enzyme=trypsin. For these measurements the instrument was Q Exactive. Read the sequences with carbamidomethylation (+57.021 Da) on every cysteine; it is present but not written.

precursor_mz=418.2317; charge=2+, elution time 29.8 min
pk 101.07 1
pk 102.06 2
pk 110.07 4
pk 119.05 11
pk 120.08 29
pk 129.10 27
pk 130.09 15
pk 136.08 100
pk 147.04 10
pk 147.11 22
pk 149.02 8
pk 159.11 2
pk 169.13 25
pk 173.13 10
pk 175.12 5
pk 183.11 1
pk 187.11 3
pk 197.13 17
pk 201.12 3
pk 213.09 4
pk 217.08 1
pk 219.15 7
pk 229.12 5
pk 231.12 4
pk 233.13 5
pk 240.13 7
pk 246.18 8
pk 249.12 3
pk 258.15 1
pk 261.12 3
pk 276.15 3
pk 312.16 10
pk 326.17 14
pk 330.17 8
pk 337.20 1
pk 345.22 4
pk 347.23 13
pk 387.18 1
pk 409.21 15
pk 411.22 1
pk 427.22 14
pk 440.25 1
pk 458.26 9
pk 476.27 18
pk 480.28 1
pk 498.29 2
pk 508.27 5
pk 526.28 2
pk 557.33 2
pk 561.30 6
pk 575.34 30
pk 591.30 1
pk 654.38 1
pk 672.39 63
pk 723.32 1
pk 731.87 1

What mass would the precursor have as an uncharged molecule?
Neutral mass: 834.449 Da; formula: (m/z − 1.00728) × 2.

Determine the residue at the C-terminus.
Lysine, i.e. K.

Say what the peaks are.
y1+ at 147.11 | y2+ at 246.18 | y3+ at 347.23 | y4+ at 476.27 | y5+ at 575.34 | y6+ at 672.39 | b2+ at 261.12 | y1-H2O+ at 129.10 | y1-NH3+ at 130.09 | y4-H2O+ at 458.26 | y5-H2O+ at 557.33 | y6-H2O+ at 654.38 | a2+ at 233.13 | PV-CO internal at 169.13 | TV-CO internal at 173.13 | TV-H2O internal at 183.11 | PV internal at 197.13 | TV internal at 201.12 | VE internal at 229.12 | VET-H2O internal at 312.16 | PVE internal at 326.17 | VET internal at 330.17 | PVET internal at 427.22 | PVETV internal at 526.28 | immonium E at 102.06 | immonium Y at 136.08

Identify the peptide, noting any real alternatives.
YPVETVK 0.99